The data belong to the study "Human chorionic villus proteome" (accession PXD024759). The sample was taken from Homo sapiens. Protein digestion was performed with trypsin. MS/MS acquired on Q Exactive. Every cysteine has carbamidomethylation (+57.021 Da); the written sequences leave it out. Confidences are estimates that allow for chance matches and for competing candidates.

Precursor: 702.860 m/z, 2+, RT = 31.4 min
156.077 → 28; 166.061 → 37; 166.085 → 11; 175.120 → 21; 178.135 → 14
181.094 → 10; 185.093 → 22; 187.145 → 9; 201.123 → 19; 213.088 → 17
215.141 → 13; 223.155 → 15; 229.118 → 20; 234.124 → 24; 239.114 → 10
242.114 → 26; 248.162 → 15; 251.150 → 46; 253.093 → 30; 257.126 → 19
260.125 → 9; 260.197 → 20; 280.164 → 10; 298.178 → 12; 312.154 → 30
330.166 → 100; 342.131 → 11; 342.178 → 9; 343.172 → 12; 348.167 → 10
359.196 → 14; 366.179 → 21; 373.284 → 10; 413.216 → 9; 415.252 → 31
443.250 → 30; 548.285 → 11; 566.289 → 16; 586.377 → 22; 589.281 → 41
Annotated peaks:
| m/z | ion |
|---|---|
| 223.155 | a2 |
| 248.162 | y2 |
| 251.150 | b2 |
| 342.131 | int PDE |
| 348.167 | b3-H2O |
| 359.196 | y3-H2O |
| 366.179 | b3 |
| 548.285 | b5-H2O |
| 566.289 | b5 |
| 589.281 | y5 |
Interpretation: IHDLSLHPDETK (0.90)
Monoisotopic mass: 1403.7045 Da; Intensity explained: 24%; Bonds covered: 5 of 11; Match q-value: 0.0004; Protein: Aromatase (CYP19A1, P11511); Residues: 474-485; Protein's organism: Homo sapiens